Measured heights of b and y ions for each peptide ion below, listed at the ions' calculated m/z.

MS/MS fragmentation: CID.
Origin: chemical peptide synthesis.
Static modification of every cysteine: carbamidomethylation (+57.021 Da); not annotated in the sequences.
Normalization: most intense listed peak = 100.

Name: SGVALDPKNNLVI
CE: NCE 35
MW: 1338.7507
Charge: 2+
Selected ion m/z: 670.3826
Product m/z;RelativeIntensity %;ion
231.170;5;y2
244.129;2;b3
315.166;4;b4
344.254;8;y3
384.716;1;b8^2
399.248;2;y7^2
428.250;20;b5
441.738;3;b9^2
456.761;2;y8^2
458.297;2;y4
498.759;8;b10^2
513.303;3;y9^2
543.277;15;b6
548.822;2;y10^2
555.301;50;b11^2
572.340;2;y5
598.356;4;y11^2
604.835;100;b12^2
626.867;9;y12^2
700.435;1;y6
797.488;12;y7
882.468;1;b9
912.515;9;y8
996.511;12;b10
1025.599;2;y9
1096.636;2;y10
1109.595;18;b11
$$$$

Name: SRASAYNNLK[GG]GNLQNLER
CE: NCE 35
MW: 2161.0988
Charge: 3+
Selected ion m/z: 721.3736
Product m/z;RelativeIntensity %;ion
244.140;3;b2
304.162;7;y2
315.178;1;b3
330.177;1;y5^2
375.680;2;b7^2
386.719;1;y6^2
402.210;2;b4
417.246;8;y3
432.702;9;b8^2
443.741;5;y7^2
472.251;5;y8^2
473.247;11;b5
489.244;13;b9^2
531.289;26;y4
593.320;33;y9^2
610.313;26;b10^2
636.310;22;b6
638.823;10;b11^2
649.862;22;y10^2
659.347;28;y5
695.845;13;b12^2
706.884;15;y11^2
750.353;19;b7
752.387;12;b13^2
763.905;9;y12^2
772.431;18;y6
816.416;16;b14^2
845.437;6;y13^2
864.396;31;b8
873.438;9;b15^2
880.956;4;y14^2
886.474;16;y7
924.472;5;y15^2
929.980;9;b16^2
943.496;100;y8
977.480;40;b9
994.501;23;b17^2
1185.633;24;y9
1219.618;2;b10
$$$$

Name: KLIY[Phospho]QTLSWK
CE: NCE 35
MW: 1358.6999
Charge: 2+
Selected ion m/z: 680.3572
Product m/z;RelativeIntensity %;ion
242.186;7;b2
333.192;22;y2
355.270;13;b3
420.224;57;y3
514.265;1;b8^2
533.308;16;y4
559.768;17;y8^2
598.300;14;b4
607.305;6;b9^2
616.310;70;y9^2
634.356;23;y5
726.359;9;b5
762.414;16;y6
827.406;9;b6
940.490;54;b7
1005.444;84;y7
1027.522;31;b8
1118.528;100;y8
1213.602;30;b9
1231.612;89;y9
$$$$

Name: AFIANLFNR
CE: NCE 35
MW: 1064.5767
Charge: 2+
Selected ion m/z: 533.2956
Product m/z;RelativeIntensity %;ion
175.119;3;y1
219.113;7;b2
289.162;21;y2
332.197;22;b3
367.701;2;y6^2
403.234;17;b4
424.243;3;y7^2
436.230;100;y3
497.777;59;y8^2
517.277;19;b5
549.314;29;y4
630.361;22;b6
663.357;72;y5
734.394;57;y6
777.429;7;b7
891.472;5;b8
$$$$

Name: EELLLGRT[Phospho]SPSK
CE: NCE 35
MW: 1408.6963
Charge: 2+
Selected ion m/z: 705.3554
Product m/z;RelativeIntensity %;ion
234.145;13;y2
259.092;10;b2
331.198;63;y3
372.177;40;b3
378.176;2;y6^2
406.237;5;b7^2
418.230;93;y4
463.229;13;y8^2
485.261;24;b4
496.744;13;b8^2
519.771;49;y9^2
540.260;14;b9^2
576.313;82;y10^2
598.345;34;b5
599.244;86;y5
632.303;12;b11^2
640.834;100;y11^2
655.366;7;b6
755.345;10;y6
811.467;18;b7
812.366;85;y7
925.450;49;y8
992.481;28;b8
1038.534;11;y9
1079.513;12;b9
1151.618;2;y10
1176.566;2;b10
1263.598;13;b11
1280.661;1;y11
$$$$

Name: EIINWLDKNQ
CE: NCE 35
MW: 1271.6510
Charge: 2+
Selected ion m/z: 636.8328
Product m/z;RelativeIntensity %;ion
243.134;30;b2
261.119;30;y2
356.218;22;b3
389.214;35;y3
402.206;3;y6^2
459.227;5;y7^2
470.261;19;b4
504.241;89;y4
506.777;14;b8^2
515.769;38;y8^2
563.798;73;b9^2
572.311;54;y9^2
617.325;100;y5
656.340;41;b5
769.424;32;b6
803.405;38;y6
884.451;32;b7
917.448;84;y7
1012.546;49;b8
1030.532;57;y8
1126.589;84;b9
$$$$

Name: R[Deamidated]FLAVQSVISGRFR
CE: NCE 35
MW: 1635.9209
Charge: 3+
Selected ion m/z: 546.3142
Product m/z;RelativeIntensity %;ion
305.161;4;b2
311.675;2;y5^2
368.217;2;y6^2
402.224;5;b7^2
418.245;5;b3
461.267;9;y8^2
489.282;2;b4
508.300;1;b9^2
525.296;59;y9^2
535.310;20;y4
574.830;57;y10^2
610.349;100;y11^2
622.342;2;y5
658.378;1;b12^2
666.891;92;y12^2
716.409;1;b6
740.425;47;y13^2
$$$$

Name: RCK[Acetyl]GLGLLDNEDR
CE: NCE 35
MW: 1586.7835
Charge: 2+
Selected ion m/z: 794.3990
Product m/z;RelativeIntensity %;ion
290.146;13;y2
317.139;2;b2
414.231;4;b7^2
419.188;1;y3
487.245;2;b3
533.231;66;y4
544.266;2;b4
648.258;5;y5
657.350;5;b5
714.372;4;b6
761.342;7;y6
827.456;7;b7
874.427;1;y7
931.448;5;y8
940.540;13;b8
1044.532;2;y9
1055.567;100;b9
1101.553;5;y10
1169.609;3;b10
1271.659;4;y11
1298.652;19;b11
1413.679;36;b12
1431.690;8;y12
$$$$

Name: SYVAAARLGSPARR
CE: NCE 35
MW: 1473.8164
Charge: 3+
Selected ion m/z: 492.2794
Product m/z;RelativeIntensity %;ion
175.119;11;y1
250.159;9;y4^2
251.103;38;b2
293.675;1;y5^2
322.185;5;y6^2
350.171;12;b3
378.727;2;y7^2
402.257;2;y3
421.208;4;b4
456.778;4;y8^2
499.310;4;y4
527.815;52;y10^2
537.291;2;b11^2
563.282;93;b6
572.809;7;b12^2
586.342;5;y5
612.868;100;y12^2
643.363;2;y6
650.860;43;b13^2
694.399;3;y13^2
976.521;3;b10
$$$$

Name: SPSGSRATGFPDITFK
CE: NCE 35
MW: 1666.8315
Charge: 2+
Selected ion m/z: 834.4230
Product m/z;RelativeIntensity %;ion
294.181;10;y2
395.229;14;y3
474.730;2;b10^2
508.313;40;y4
523.257;2;b11^2
572.279;6;b6
580.770;10;b12^2
623.340;8;y5
626.838;3;y11^2
637.312;7;b13^2
643.316;4;b7
670.354;3;y12^2
687.836;7;b14^2
698.865;9;y13^2
720.393;39;y6
742.381;11;y14^2
744.363;11;b8
761.370;8;b15^2
790.907;13;y15^2
801.385;17;b9
867.461;4;y7
924.483;9;y8
948.453;75;b10
1025.530;5;y9
1045.506;3;b11
1096.567;6;y10
1160.533;100;b12
1252.668;1;y11
1273.617;34;b13
1374.665;24;b14
1396.722;2;y13
1483.754;1;y14
1521.733;14;b15
$$$$